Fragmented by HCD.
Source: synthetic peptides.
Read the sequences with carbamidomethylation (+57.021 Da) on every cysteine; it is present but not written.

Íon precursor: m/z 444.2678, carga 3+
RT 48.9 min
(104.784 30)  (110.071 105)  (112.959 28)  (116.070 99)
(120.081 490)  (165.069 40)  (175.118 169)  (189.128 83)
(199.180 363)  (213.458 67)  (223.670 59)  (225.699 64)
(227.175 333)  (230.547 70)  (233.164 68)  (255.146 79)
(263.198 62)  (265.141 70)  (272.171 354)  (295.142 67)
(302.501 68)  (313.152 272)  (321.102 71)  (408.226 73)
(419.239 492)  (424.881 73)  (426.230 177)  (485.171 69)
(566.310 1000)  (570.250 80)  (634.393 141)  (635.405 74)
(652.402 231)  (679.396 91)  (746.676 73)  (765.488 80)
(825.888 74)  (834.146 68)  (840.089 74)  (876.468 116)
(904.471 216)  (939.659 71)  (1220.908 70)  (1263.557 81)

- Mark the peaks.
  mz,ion
175.118,y1+ +R
272.171,y2+ +P
419.239,y3+ +F
566.310,y4+ +F
679.396,y5+ +L
227.175,b2+ +LL
652.402,b7+
765.488,b8+ +L
255.146,y2-NH3+
876.468,y8-H2O+
634.393,b7-H2O+
199.180,a2+
295.142,internal FF
313.152,internal PSGA
408.226,internal LFF
120.081,imm F

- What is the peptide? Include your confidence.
  LLLPSGALFFPR (99%)

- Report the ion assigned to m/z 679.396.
  You are looking at y5+ at m/z 679.396, which corresponds to the last 5 residues (LFFPR), charge 1+.

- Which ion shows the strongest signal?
  m/z 566.310 is identified as y4+, representing the last 4 residues (FFPR), charge 1+.

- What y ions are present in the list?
  y1, y2, y3, y4 and y5.

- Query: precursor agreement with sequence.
  The calculated m/z comes out at 444.2676, for an error of +0.5 ppm.